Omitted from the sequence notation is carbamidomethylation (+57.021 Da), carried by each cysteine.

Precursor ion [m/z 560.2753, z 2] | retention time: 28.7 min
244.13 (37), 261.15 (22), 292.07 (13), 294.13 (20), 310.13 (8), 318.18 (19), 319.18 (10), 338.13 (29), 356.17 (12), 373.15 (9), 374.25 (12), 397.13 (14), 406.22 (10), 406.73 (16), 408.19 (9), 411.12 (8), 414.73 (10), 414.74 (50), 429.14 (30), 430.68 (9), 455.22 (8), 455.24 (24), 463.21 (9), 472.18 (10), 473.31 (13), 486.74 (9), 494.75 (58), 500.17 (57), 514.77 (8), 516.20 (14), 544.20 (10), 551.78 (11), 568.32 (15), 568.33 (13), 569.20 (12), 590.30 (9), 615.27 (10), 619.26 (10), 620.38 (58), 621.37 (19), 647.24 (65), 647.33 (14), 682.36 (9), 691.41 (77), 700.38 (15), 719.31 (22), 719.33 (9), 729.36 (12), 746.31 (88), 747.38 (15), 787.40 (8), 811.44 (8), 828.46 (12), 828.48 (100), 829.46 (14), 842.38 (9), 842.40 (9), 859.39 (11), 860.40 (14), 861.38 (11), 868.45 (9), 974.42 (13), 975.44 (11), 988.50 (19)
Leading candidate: MCHAFVLNK - 99%
Calculated mass: 1118.5365 Da; Mass error: -0.4 ppm; Cleavages seen: 7 of 8; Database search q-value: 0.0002; Source protein: GTPase (NEF87_004676, A0ABY6I0P9); Order not shown by the fragments: N8-K9
Fragment assignments:
828.48 y7
746.31 b6
691.41 y6
647.24 b5
494.75 y8++
620.38 y5
500.17 b4
414.74 y7++
244.13 y2-NH3
429.14 b3
455.24 HAFV internal
261.15 y2
318.18 AFV internal
988.50 y8
516.20 CHAF internal
473.31 y4
292.07 b2
374.25 y3
356.17 HAF internal
859.39 b7
472.18 a4
406.22 y7-NH3++
811.44 y7-NH3
411.12 b3-H2O

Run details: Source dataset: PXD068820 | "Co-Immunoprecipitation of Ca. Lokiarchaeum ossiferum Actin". The biological source of the sample is Candidatus Lokiarchaeum ossiferum. Sample conditions: material: formaldehyde-crosslinked cell lysate; treatment: anti-Lokiactin antibody pull-down; extract: immunoprecipitation, on-bead digest. Enzymatic digestion was performed using trypsin. The instrument was timsTOF HT.